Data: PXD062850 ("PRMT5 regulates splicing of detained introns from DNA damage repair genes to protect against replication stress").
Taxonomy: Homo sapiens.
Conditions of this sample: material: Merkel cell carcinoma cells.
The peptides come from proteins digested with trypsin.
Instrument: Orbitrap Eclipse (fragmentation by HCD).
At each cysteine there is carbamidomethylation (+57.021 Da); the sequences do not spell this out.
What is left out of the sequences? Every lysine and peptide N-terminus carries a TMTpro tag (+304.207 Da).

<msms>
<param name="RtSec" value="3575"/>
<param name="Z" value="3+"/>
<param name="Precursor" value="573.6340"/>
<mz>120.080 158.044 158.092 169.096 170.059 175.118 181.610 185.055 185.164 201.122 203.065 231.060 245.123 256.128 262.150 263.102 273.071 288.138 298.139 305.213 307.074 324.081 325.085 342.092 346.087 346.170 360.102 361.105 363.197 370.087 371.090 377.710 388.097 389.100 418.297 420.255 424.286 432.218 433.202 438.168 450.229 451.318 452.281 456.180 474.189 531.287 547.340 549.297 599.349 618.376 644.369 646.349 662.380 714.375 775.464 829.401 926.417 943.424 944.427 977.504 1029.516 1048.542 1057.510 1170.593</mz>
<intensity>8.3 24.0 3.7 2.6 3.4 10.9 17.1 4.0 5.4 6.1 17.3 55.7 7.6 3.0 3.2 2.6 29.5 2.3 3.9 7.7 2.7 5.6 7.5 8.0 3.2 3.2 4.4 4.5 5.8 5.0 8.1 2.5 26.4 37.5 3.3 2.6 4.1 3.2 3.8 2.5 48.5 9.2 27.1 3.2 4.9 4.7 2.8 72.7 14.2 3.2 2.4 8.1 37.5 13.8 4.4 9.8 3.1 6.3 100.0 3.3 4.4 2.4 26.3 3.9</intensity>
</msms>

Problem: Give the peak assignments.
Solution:
* 944.427 = b5
* 549.297 = y5
* 231.060 = int(DD)
* 450.229 = y4
* 662.380 = y6
* 452.281 = b1
* 1057.510 = b6
* 203.065 = int(DD-CO)
* 599.349 = b2
* 714.375 = b3
* 175.118 = y1
* 829.401 = b4
* 120.080 = Imm-F
* 305.213 = cleaved tag
* 245.123 = y2-NH3
* 363.197 = y3
* 531.287 = y5-H2O
* 775.464 = y7
* 1029.516 = a6
* 424.286 = a1
* 1170.593 = b7
* 433.202 = y4-NH3
* 158.092 = y1-NH3
* 432.218 = y4-H2O
* 346.087 = int(DDD)
* 262.150 = y2
* 346.170 = y3-NH3
* 926.417 = b5-H2O
* 263.102 = int(FD)
* 644.369 = y6-H2O

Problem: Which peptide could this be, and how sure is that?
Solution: FFDDDLLVSTSR [very high, 99%]

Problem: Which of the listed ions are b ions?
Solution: b1, b2, b3, b4, b5, b6 and b7.

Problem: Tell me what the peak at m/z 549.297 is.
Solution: m/z 549.297 is identified as y5, representing the last 5 residues (VSTSR), charge 1+.

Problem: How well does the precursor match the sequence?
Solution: The calculated m/z equals 573.6355; accordingly, the error equals -2.7 ppm.